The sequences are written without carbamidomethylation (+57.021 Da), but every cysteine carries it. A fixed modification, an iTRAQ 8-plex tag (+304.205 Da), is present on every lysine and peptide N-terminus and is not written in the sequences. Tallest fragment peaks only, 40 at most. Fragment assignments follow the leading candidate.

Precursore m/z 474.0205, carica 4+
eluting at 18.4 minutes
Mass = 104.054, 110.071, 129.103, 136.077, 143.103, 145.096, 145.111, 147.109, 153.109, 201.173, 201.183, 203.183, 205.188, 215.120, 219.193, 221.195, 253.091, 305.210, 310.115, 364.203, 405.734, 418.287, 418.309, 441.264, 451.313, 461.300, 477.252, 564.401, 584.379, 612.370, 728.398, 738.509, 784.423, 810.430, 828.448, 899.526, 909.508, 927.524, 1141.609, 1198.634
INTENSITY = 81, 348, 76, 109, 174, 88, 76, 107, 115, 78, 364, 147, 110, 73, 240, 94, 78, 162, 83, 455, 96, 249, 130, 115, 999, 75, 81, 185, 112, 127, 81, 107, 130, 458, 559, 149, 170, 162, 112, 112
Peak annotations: y1 +K at 451.31, y2 +I at 564.40, b1 +L at 418.29, b3 +GH at 612.37, b4^2 +D at 364.20, b5 +T at 828.45, b6 +V at 927.52, b8 +VD at 1141.61, b9 +G at 1198.63, b5-H2O at 810.43, b6-H2O at 909.51, a3 at 584.38, a6 at 899.53, internal-HD at 253.09, internal-GHD at 310.12, imm(M) at 104.05, imm(H) at 110.07, tag ion at 305.21
Peptide: LGHDTVVDGMIK (99%)
Modified residues: only the fixed ones
Share of listed intensity explained: 63%
Bond coverage: 9 of 11
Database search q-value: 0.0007
Protein: Acetoacetyl-coenzyme A thiolase (ACAT, A0A0R4UZT6)
Location: 144-155
Protein's organism: Arachis hypogaea
Precursor neutral mass: 1892.053 Da
Order not shown by the fragments: G2-H3, V7-D8

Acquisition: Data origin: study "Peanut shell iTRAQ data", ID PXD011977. This sample is of Arachis hypogaea origin. The sample: run type: fraction series; material: shell; extract: high-pH reversed-phase peptide fraction; itraq channels: mixed treatment conditions. Proteolysis was carried out with trypsin. Recorded on TripleTOF 5600.